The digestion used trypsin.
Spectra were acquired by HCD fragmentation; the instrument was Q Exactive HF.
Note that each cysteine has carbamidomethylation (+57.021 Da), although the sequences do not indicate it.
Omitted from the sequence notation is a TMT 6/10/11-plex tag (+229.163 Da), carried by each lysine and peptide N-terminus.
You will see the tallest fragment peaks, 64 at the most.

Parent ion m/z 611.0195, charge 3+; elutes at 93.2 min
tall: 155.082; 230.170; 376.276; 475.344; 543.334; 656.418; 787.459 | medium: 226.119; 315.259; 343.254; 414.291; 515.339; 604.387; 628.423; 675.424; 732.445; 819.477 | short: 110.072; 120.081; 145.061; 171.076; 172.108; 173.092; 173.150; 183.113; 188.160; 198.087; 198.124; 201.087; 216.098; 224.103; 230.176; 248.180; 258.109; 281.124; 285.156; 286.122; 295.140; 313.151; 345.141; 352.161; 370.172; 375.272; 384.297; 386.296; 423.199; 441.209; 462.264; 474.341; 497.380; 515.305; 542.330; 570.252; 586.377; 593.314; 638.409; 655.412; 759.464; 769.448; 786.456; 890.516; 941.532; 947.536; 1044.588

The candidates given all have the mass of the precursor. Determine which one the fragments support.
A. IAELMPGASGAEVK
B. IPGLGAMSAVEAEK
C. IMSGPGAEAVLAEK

IAELMPGASGAEVK, labeled A. Number of matched b and y ions: 15 for A, 2 for B and 2 for C.

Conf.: 0.99
Ions assigned: 145.061 -> internal SG | 155.082 -> internal PG | 173.092 -> internal AE-CO | 198.087 -> internal GAS-H2O | 201.087 -> internal AE | 216.098 -> internal GAS | 226.119 -> internal PGA | 230.170 -> tag ion | 258.109 -> internal GAE | 286.122 -> internal MPG | 313.151 -> internal PGAS | 315.259 -> a1 | 343.254 -> b1 | 345.141 -> internal SGAE | 370.172 -> internal PGASG | 376.276 -> y1 | 386.296 -> a2 | 414.291 -> b2 | 441.209 -> internal PGASGA | 475.344 -> y2 | 515.339 -> a3 | 543.334 -> b3 | 586.377 -> y3-H2O | 604.387 -> y3 | 628.423 -> a4 | 638.409 -> b4-H2O | 656.418 -> b4 | 675.424 -> y4 | 732.445 -> y5 | 759.464 -> a5 | 769.448 -> b5-H2O | 787.459 -> b5 | 819.477 -> y6 | 890.516 -> y7 | 941.532 -> b7 | 947.536 -> y8 | 1044.588 -> y9